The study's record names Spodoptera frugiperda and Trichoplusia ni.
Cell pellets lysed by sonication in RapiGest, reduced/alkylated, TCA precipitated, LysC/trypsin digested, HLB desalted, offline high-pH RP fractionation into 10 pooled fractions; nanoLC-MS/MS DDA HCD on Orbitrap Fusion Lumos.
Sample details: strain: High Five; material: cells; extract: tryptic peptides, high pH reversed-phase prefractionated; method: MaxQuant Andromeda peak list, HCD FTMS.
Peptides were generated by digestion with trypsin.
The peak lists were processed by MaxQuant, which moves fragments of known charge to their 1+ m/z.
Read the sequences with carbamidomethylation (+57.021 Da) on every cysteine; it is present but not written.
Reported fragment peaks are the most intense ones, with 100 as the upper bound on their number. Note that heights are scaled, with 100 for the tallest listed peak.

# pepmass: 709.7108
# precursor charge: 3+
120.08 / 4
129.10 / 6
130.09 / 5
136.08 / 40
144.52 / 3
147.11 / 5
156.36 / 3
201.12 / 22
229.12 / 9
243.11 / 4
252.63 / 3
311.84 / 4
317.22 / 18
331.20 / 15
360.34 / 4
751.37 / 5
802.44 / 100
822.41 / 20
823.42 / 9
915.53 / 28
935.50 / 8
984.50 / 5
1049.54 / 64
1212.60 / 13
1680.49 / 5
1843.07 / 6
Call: DLASGHVAALNYLGSNQVGLK
Certainty: 0.90
Next best: nothing close
PTMs: none | Calculated mass: 2126.1120 Da | Explained intensity: 85% | Source protein: UDP-glucose 4-epimerase (LOC113503711, A0A7E5WLG4) | Residues: 247-267 | Organism: Trichoplusia ni | Precursor neutral mass: 2126.111 Da | Order not shown by the fragments: D1-L2, A3-A8, G14-V18, G19-L20
Assignments: 129.10 = y1-18, 130.09 = y1-17, 136.08 = immonium Y, 147.11 = y1, 201.12 = a2, 229.12 = b2, 243.11 = int. NQ, 317.22 = y3, 751.37 = b8, 802.44 = y8, 822.41 = b9, 915.53 = y9, 935.50 = b10, 1049.54 = b11, 1212.60 = b12